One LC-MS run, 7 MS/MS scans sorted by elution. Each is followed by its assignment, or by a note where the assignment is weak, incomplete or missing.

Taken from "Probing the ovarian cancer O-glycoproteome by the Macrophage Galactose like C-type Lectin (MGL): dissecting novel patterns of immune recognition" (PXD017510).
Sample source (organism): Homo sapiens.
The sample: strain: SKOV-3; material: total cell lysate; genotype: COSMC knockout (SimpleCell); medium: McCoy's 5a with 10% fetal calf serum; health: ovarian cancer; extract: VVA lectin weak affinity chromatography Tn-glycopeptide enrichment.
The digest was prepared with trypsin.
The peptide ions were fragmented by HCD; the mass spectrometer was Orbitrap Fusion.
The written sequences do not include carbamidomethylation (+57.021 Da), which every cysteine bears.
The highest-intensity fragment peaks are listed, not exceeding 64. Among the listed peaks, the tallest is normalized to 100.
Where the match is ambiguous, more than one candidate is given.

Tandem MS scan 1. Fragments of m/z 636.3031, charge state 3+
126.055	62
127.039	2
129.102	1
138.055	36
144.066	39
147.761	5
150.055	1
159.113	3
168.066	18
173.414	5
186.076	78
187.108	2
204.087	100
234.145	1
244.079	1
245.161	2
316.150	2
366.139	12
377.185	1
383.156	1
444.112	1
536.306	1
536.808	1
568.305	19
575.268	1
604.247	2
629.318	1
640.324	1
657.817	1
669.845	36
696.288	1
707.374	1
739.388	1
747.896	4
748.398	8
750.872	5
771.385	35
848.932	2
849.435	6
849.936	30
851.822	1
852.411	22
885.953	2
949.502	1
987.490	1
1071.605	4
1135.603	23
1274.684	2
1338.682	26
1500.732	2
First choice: SVEITM[Oxidation]KPSK + O-linked sugar of composition HexNAc3Hex1 (+771.291 Da) (site open)
Probability: 0.90
Alternative assignments: -
Interpreted peaks: HexNAc oxonium (204.087); HexNAc-H2O oxonium (186.076); HexNAc fragment oxonium (144.066); Y1++ (669.845); HexNAc fragment oxonium (138.055); Y1+ (1338.682); Y0+ (1135.603); Y0++ (568.305); HexNAc-2H2O oxonium (168.066); HexHexNAc oxonium (366.139); a(2)+ (159.113); b(3)+ (316.150); b(2)+ (187.108); y(6)+ (707.374); y(1)-H2O+ (129.102); y(8)+ (949.502); y(2)+ (234.145); TM[Oxidation]K internal (377.185)

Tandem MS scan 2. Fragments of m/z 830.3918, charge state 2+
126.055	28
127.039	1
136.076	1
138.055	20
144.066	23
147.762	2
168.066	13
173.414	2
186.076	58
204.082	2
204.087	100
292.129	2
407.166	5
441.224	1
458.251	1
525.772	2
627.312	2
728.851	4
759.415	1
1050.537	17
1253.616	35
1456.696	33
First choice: not identified

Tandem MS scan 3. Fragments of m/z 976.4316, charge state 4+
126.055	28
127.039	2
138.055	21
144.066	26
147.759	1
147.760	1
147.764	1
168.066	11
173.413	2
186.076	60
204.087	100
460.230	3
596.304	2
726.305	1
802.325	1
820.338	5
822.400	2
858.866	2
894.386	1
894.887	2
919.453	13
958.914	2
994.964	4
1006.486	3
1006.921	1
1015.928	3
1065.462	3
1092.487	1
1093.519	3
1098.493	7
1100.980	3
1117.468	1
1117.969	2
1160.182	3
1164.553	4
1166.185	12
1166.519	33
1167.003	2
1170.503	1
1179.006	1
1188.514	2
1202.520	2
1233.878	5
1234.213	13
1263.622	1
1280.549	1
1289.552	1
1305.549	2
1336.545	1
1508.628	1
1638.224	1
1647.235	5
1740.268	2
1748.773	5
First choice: no reliable match

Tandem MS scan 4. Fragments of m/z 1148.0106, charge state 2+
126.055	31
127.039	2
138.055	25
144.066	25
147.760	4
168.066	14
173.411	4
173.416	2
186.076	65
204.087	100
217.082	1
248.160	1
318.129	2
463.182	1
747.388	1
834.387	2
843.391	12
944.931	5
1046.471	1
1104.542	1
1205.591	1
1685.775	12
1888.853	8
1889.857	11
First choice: TDTYTDEIQEEITK with O-linked sugar of composition HexNAc3 (+609.238 Da); the site is not settled
Probability: 0.90
Alternative assignments: -
Interpreted peaks: HexNAc oxonium (204.087); HexNAc-H2O oxonium (186.076); HexNAc fragment oxonium (138.055); HexNAc fragment oxonium (144.066); HexNAc-2H2O oxonium (168.066); Y0++ (843.391); Y0+ (1685.775); Y1+ isotope (1889.857); Y1+ (1888.853); Y1++ (944.931); b(3)+ (318.129); y(9)+ (1104.542); y(6)+ (747.388); y(2)+ (248.160); y(10)+ (1205.591); b(4)-H2O+ (463.182); b(2)+ (217.082)

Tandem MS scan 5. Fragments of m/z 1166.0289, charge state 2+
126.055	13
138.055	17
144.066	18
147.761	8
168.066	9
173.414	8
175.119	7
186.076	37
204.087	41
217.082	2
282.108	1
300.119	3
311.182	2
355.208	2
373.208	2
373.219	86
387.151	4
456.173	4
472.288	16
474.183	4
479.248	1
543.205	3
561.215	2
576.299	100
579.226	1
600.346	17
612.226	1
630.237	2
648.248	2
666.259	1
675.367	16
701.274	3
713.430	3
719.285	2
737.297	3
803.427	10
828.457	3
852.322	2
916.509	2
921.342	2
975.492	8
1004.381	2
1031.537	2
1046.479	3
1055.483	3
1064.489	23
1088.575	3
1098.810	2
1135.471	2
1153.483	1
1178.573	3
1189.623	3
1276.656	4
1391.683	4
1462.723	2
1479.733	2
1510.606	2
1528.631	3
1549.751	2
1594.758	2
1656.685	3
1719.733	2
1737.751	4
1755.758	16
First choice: DTTSSSSADSTIM[Oxidation]DIQVPTR, carrying O-linked sugar of composition HexNAc1 (+203.079 Da) at an undetermined site
Probability: 0.90
Alternative assignments: -
Interpreted peaks: y(3)+ (373.219); HexNAc oxonium (204.087); HexNAc-H2O oxonium (186.076); Y0++ (1064.489); HexNAc fragment oxonium (144.066); y(5)+ (600.346); HexNAc fragment oxonium (138.055); y(4)+ (472.288); b(17)+ (1755.758); HexNAc-2H2O oxonium (168.066); y(8)+ (975.492); y(1)+ (175.119); b(4)-H2O+ (387.151); y(11)+ (1276.656); y(12)+ (1391.683); b(17)-H2O+ (1737.751); b(5)-H2O+ (474.183); y(6)+ (713.430); y(9)+ (1088.575); b(3)-H2O+ (300.119); y(7)+ (828.457); b(16)+ (1656.685); b(15)+ (1528.631); y(10)+ (1189.623); b(8)+ (737.297); b(9)+ (852.322); b(7)-H2O+ (648.248); y(13)+ (1462.723); b(12)-H2O+ (1135.471); b(10)-H2O+ (921.342); b(6)-H2O+ (561.215); b(2)+ (217.082); b(8)-H2O+ (719.285); y(3)-H2O+ (355.208); y(14)+ (1549.751); b(12)+ (1153.483); b(7)+ (666.259); b(6)+ (579.226)

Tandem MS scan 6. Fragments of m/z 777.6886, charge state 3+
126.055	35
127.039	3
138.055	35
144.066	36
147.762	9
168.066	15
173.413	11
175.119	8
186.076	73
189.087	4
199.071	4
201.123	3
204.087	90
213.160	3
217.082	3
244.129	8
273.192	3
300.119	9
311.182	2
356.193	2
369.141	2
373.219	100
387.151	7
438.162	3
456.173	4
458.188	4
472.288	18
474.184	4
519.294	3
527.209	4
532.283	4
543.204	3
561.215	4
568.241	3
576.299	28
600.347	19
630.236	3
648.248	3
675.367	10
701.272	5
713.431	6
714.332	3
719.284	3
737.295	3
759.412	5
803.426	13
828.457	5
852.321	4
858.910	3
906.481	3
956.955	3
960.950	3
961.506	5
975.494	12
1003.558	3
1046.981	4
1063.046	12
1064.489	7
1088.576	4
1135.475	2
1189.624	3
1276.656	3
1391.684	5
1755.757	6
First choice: DTTSSSSADSTIM[Oxidation]DIQVPTR plus O-linked sugar of composition HexNAc1 (+203.079 Da), site not determined
Probability: 0.90
Alternative assignments: -
Interpreted peaks: y(3)+ (373.219); HexNAc oxonium (204.087); HexNAc-H2O oxonium (186.076); HexNAc fragment oxonium (144.066); HexNAc fragment oxonium (138.055); y(5)+ (600.347); y(4)+ (472.288); HexNAc-2H2O oxonium (168.066); y(8)+ (975.494); b(3)-H2O+ (300.119); y(1)+ (175.119); b(4)-H2O+ (387.151); Y0++ (1064.489); b(17)+ (1755.757); y(6)+ (713.431); y(7)+ (828.457); y(12)+ (1391.684); b(5)-H2O+ (474.184); b(9)+ (852.321); y(9)+ (1088.576); b(2)-H2O+ (199.071); b(6)-H2O+ (561.215); a(2)+ (189.087); b(8)+ (737.295); y(10)+ (1189.624); b(2)+ (217.082); y(11)+ (1276.656); b(8)-H2O+ (719.284); b(7)-H2O+ (648.248); b(12)-H2O+ (1135.475); y(3)-NH3+ (356.193)

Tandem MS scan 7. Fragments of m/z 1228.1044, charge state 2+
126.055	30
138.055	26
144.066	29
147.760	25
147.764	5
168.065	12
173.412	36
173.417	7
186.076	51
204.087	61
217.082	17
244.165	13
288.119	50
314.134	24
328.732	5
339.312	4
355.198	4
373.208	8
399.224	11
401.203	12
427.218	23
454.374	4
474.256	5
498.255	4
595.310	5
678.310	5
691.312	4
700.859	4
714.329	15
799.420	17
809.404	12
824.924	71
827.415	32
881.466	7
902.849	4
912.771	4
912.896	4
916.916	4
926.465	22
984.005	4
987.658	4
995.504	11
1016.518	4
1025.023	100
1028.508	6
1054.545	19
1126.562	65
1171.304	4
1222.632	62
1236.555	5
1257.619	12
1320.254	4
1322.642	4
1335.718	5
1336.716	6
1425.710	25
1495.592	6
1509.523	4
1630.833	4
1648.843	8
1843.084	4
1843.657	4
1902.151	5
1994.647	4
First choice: SEALPTDLPAPSAPDLTEPK + O-linked sugar of composition HexNAc2 (+406.159 Da) (site open)
Probability: 0.90
Alternative assignments: -
Interpreted peaks: Y0++ (1025.023); y(16)++ (824.924); Y1++ (1126.562); y(12)+ (1222.632); HexNAc oxonium (204.087); HexNAc-H2O oxonium (186.076); b(3)+ (288.119); b(8)+ (827.415); HexNAc fragment oxonium (144.066); HexNAc fragment oxonium (138.055); PTD internal (314.134); LPTD internal (427.218); y(10)+ (1054.545); y(7)+ (799.420); b(2)+ (217.082); b(7)+ (714.329); y(2)+ (244.165); HexNAc-2H2O oxonium (168.065); b(8)-H2O+ (809.404); b(4)+ (401.203); b(10)+ (995.504); y(16)+ (1648.843); y(3)+ (373.208); y(17)++ (881.466); y(13)+ isotope (1336.716); y(4)+ (474.256); y(13)+ (1335.718); PTDLPA internal (595.310); b(5)+ (498.255); y(3)-H2O+ (355.198); y(16)-H2O+ (1630.833)